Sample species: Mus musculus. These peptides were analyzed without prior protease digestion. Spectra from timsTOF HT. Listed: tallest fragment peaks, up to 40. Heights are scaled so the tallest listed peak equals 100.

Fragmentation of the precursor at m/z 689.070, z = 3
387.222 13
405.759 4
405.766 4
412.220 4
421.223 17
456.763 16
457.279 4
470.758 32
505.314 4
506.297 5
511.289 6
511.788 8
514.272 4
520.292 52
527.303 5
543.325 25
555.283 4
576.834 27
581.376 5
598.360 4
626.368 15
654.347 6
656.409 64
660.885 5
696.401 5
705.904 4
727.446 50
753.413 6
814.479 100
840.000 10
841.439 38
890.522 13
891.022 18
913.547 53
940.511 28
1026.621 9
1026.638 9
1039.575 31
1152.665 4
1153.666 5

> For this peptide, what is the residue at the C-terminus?
G, glycine.

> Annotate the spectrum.
387.222 y4, 412.220 b8-H2O^2+, 421.223 b8^2+, 457.279 y9^2+, 470.758 b9^2+, 505.314 y10-NH3^2+, 511.289 b10-H2O^2+, 520.292 b10^2+, 543.325 y5, 576.834 b11^2+, 598.360 b6, 626.368 b12^2+, 654.347 PTLNEV internal, 656.409 y6, 660.885 b13-H2O^2+, 696.401 b14-H2O^2+, 727.446 y7, 814.479 y8, 840.000 b16^2+, 841.439 b8, 890.522 b17^2+, 891.022 b17^2+ isotope, 913.547 y9, 940.511 b9, 1026.638 y10, 1039.575 b10, 1152.665 b11, 1153.666 b11 isotope

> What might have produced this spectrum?
1) ASKPTLNEVVIVSAIRTPIG, probability 99%

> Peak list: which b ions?
b6, b8, b9, b10, b11, b12, b16 and b17.

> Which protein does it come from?
Acetyl-CoA acetyltransferase, mitochondrial (Acat1, Q8QZT1), residues 31 to 50.

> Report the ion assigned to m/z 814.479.
Assignment for m/z 814.479: y8, i.e. the last 8 residues (SAIRTPIG), charge 1+.

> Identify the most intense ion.
m/z 814.479: y8, the last 8 residues (SAIRTPIG), charge 1+.